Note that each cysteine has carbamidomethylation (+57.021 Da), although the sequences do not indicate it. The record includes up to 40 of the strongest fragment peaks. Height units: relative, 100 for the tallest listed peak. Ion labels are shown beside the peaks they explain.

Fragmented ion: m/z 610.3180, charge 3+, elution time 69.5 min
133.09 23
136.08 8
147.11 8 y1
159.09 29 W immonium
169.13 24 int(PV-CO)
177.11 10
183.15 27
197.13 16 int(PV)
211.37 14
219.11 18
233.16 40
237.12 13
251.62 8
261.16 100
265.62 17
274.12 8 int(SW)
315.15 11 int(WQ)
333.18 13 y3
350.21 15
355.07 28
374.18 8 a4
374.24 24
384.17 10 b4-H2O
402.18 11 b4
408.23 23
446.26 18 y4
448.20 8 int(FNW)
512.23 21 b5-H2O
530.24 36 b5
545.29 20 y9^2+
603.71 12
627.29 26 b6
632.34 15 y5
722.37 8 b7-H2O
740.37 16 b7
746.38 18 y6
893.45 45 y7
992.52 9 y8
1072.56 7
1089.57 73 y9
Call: AGSWQPLPVFNWLADK
Estimated probability: 98%
Next best: none close
Mods: none
Theoretical neutral mass: 1827.9308 Da
Mass error: +0.7 ppm
Explained intensity: 54%
Cleavages seen: 11 of 15
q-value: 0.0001
Protein: Phosphoribosylformylglycinamidine cyclo-ligase (purM, Q55422)
Residues: 268-283
Species: Synechocystis sp.
Order not shown by the fragments: A1-W4, A14-D15

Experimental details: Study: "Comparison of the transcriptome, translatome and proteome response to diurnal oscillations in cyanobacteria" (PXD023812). Organism: Synechocystis sp. PCC 6803 substr. GT-I. Sample details: strain: PCC 6803 substrain GT-I; material: cells; medium: BG-11; setting: turbidostat photobioreactor, artificial day-night light regime, 7% CO2. For digestion, trypsin was used. Precursors were fragmented using HCD; instrument: Q Exactive HF.